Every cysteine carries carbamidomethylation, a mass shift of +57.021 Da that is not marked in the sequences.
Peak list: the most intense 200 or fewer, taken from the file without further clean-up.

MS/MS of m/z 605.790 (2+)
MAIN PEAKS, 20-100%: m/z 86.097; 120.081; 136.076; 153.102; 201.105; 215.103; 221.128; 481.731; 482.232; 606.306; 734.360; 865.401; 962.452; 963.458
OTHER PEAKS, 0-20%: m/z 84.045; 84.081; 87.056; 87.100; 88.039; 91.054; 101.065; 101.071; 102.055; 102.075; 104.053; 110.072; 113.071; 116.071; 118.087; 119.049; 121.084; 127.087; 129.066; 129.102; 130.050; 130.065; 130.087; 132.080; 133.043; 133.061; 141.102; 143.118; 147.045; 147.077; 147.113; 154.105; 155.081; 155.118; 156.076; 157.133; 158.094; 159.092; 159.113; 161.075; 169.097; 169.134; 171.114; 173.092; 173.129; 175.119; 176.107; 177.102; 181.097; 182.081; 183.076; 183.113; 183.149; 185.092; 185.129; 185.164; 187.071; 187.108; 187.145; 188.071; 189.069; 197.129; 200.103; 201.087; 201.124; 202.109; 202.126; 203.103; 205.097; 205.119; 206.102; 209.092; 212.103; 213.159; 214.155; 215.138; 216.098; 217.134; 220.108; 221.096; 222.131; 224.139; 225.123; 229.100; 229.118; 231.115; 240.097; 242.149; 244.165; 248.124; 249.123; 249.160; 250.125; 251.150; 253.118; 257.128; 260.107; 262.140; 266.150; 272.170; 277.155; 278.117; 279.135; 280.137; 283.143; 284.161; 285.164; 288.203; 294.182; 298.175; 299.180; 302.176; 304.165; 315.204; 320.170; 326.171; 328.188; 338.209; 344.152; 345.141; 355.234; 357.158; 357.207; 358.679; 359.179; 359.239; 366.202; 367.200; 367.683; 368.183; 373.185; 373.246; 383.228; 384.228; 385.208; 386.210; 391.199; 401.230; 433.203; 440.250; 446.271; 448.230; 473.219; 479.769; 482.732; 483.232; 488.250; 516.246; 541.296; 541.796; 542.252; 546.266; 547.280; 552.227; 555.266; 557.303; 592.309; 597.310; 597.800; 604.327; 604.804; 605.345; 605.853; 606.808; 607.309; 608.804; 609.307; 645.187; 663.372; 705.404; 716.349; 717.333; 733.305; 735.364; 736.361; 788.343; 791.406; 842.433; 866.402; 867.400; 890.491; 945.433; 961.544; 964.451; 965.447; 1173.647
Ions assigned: 84.045 is imm Q-NH3, 86.097 is imm L/I, 87.100 is imm L/I 13C, 101.071 is imm Q, 102.075 is imm Q 13C, 104.053 is imm M, 120.081 is imm F, 121.084 is imm F 13C, 133.043 is imm C(cam), 157.133 is int. AL-CO, 158.094 is y_1-NH3, 175.119 is y_1, 185.129 is int. AL, 201.105 is int. PM-CO, 202.109 is int. PM-CO 13C, 221.128 is a_2, 222.131 is a_2 13C, 229.100 is int. PM, 231.115 is b_2-H2O, 249.123 is b_2, 250.125 is b_2 13C, 260.107 is int. MQ, 288.203 is y_2, 357.158 is int. PMQ, 358.679 is y_6-H2O^2, 359.179 is y_6-H2O^2 13C, 359.239 is y_3, 367.683 is y_6^2, 368.183 is y_6^2 13C, 433.203 is y_7^2, 446.271 is y_4, 473.219 is y_8-NH3^2, 481.731 is y_8^2, 482.232 is y_8^2 13C, 482.732 is y_8^2 13C2, 483.232 is y_8^2 13C3, 555.266 is y_9^2, 716.349 is y_6-H2O, 717.333 is y_6-NH3, 734.360 is y_6, 735.364 is y_6 13C, 736.361 is y_6 13C2, 865.401 is y_7, 866.402 is y_7 13C, 867.400 is y_7 13C2, 945.433 is y_8-NH3, 962.452 is y_8, 963.458 is y_8 13C
Peptide call: TFPMQCSALR (0.99)
Modifications: only the fixed ones | Chemical formula: C51H83N15O15S2 | Theoretical neutral mass: 1209.5634 Da | Cleavages seen: 8 of 9 | Order taken from the database: Q5-C6

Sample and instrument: This one is from Homo sapiens. Conditions of this sample: material: peripheral blood mononuclear cell nuclear extract; treatment: none (nuclear proteome); extract: nuclear extract, FASP digest; method: label-free, UPS2 spike-in. Peptide fragmentation: HCD.